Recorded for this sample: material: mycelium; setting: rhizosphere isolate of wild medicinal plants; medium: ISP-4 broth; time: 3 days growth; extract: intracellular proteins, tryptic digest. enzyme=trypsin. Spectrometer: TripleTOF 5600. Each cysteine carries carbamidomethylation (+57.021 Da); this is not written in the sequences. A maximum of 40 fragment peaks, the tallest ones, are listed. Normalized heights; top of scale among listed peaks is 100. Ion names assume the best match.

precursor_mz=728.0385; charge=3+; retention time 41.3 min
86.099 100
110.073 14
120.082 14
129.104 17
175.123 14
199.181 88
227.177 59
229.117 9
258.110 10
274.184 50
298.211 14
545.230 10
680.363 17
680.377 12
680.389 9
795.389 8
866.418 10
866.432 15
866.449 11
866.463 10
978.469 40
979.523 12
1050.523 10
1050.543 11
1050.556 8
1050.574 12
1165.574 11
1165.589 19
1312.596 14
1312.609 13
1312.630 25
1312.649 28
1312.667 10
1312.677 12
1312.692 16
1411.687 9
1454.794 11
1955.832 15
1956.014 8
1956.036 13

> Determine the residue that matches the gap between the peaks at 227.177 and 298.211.
The distance between the peaks is 71.034, which fits the residue mass of alanine (A), 71.037.

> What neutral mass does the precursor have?
Mass (neutral) 2181.094 Da, computed as (m/z − 1.00728) × 3.

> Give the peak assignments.
274.184 -> y2, 680.377 -> y5, 795.389 -> y6, 866.432 -> y7, 979.523 -> y8, 1050.556 -> y9, 1165.589 -> y10, 1312.649 -> y11, 978.469 -> y18(2+), 227.177 -> b2, 298.211 -> b3, 199.181 -> a2, 258.110 -> internal AAD, 86.099 -> immonium L/I, 120.082 -> immonium F

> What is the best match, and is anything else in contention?
IIAADADTVFDALADYKDVR
Chance of being right: 0.99

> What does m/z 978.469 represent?
Identity of m/z 978.469: y18(2+) - the last 18 residues (AADADTVFDALADYKDVR), charge 2+.